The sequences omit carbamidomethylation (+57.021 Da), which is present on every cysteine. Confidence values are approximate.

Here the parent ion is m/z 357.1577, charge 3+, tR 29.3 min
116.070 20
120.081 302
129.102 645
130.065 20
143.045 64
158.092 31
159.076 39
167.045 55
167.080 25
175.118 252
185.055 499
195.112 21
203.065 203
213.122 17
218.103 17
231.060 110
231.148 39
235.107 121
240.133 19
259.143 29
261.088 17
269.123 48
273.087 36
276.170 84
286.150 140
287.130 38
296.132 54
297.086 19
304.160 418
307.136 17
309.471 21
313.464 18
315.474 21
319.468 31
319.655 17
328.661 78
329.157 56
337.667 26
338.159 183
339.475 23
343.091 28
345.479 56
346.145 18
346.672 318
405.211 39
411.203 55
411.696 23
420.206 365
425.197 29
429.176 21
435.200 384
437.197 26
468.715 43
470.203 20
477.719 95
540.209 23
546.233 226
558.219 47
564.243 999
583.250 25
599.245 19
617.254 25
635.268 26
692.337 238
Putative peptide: DDFKEMER, 0.99
PTMs: none
Mass error: -3.1 ppm
Matched intensity: 66%
Cleavages seen: 7 of 7
Source protein: Endophilin-A1 (SH3GL2, Q99962)
Protein positions: 31-38
Species: Homo sapiens
Observed mass: 1068.451 Da
Residues whose order the peaks leave open: none
Fragment ions:
120.08  immonium F
158.09  y1-NH3
175.12  y1
203.07  a2
218.10  y3^2+
231.06  b2
261.09  int EM
276.17  int FK
286.15  y2-H2O
304.16  y2
337.67  y5-H2O^2+
338.16  y5-NH3^2+
346.67  y5^2+
405.21  int FKE
411.20  y6-H2O^2+
411.70  y6-NH3^2+
420.21  y6^2+
435.20  y3
468.72  y7-H2O^2+
477.72  y7^2+
546.23  y4-H2O
564.24  y4
617.25  b5-H2O
635.27  b5
692.34  y5

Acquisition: Origin (species): Homo sapiens. Fragmentation used: HCD.